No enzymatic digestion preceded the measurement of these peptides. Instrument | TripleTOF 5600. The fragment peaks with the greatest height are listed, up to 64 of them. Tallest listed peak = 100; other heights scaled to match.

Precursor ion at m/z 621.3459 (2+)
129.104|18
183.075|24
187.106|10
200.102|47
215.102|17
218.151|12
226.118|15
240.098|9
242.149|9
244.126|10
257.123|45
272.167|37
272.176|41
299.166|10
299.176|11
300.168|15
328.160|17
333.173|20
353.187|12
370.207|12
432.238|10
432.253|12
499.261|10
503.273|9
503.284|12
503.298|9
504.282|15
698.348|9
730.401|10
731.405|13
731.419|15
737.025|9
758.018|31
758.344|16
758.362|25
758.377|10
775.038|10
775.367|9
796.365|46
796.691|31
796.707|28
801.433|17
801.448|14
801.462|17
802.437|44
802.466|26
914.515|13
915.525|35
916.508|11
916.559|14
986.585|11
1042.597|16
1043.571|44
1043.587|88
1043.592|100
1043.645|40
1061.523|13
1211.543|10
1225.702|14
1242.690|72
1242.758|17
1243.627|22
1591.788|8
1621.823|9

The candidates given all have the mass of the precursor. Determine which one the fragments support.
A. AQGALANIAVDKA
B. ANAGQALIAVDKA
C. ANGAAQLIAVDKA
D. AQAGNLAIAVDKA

A (AQGALANIAVDKA). Matched b and y ions stand at 11 for A, 5 for B, 4 for C and 8 for D.

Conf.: very high, 99%
Peak labels: 183.075 [b2-17], 200.102 [b2], 218.151 [y2], 240.098 [b3-17], 257.123 [b3], 300.168 [y6-17^2], 328.160 [b4], 333.173 [y3], 432.238 [y4], 503.284 [y5], 730.401 [y7], 801.448 [y8], 914.515 [y9], 1042.597 [y11]